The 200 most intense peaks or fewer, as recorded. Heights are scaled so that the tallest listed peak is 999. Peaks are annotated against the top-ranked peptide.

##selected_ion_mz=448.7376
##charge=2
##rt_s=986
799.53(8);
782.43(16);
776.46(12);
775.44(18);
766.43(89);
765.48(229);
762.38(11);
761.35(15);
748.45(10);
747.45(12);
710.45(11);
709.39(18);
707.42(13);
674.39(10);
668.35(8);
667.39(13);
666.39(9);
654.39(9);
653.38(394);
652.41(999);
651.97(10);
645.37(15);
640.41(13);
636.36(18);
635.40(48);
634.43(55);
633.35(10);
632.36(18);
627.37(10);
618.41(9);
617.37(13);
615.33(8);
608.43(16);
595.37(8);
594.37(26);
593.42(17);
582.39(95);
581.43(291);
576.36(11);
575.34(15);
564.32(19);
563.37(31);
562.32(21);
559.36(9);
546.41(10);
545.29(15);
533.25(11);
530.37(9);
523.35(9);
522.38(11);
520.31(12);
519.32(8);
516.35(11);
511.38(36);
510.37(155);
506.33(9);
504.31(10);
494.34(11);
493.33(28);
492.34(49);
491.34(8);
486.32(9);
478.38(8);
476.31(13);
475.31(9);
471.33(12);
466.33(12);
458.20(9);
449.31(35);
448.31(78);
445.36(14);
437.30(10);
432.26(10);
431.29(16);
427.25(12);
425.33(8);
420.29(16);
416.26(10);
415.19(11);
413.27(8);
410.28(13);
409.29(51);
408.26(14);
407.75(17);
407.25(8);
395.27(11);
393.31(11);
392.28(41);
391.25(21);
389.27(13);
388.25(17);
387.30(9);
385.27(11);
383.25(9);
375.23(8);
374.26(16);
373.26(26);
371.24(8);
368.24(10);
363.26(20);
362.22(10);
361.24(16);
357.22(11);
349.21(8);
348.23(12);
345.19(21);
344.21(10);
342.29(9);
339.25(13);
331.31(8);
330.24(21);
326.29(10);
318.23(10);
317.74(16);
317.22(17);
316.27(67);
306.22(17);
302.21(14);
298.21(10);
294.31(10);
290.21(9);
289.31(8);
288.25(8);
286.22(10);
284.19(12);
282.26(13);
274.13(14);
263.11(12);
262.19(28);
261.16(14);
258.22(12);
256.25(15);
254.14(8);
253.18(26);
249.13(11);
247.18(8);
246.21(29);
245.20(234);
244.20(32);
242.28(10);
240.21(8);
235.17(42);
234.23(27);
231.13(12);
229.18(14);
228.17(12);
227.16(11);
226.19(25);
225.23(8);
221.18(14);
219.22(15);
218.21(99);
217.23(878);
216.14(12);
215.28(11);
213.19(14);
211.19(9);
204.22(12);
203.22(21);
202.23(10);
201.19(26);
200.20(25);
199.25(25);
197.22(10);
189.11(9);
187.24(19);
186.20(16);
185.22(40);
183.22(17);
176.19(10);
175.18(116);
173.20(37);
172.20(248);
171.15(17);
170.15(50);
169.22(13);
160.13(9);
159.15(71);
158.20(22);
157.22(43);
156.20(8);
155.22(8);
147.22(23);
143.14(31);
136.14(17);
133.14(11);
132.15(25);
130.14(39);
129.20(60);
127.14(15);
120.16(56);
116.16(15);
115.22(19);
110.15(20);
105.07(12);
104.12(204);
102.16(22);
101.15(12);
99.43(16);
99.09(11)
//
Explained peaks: 175.18 y(1), 262.19 y(2), 409.29 y(3), 510.37 y(4), 581.43 y(5), 652.41 y(6), 765.48 y(7), 245.20 b(2), 316.27 b(3), 157.22 y(1)-H2O, 244.20 y(2)-H2O, 391.25 y(3)-H2O, 392.28 y(3)-NH3, 492.34 y(4)-H2O, 563.37 y(5)-H2O, 634.43 y(6)-H2O, 217.23 a(2), 120.16 Imm-F, 393.31 y(3)-NH3 M+1, 410.28 y(3) M+1, 511.38 y(4) M+1, 582.39 y(5) M+1, 653.38 y(6) M+1, 766.43 y(7) M+1
Leading candidate: MLAATFSR
Probability: 99%
Not ruled out: none close
Mods: none; Precursor mass error: +2.3 ppm; Bonds covered: 7 of 7; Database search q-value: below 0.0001; Protein match: Sulfotransferase (Nmar_0166, A9A1U1); Protein positions: 1-8; Taxon: Nitrosopumilus maritimus; Order not shown by the fragments: none

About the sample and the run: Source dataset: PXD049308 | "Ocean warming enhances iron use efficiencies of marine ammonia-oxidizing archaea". The sample originates from Nitrosopumilus maritimus SCM1. Sample conditions: strain: SCM1; material: whole cells; medium: trace metal clean medium with 1 mM ammonia. The proteins were cleaved with trypsin. The instrument was Orbitrap Fusion. MS2 resolution: low (0.5 m/z tolerance).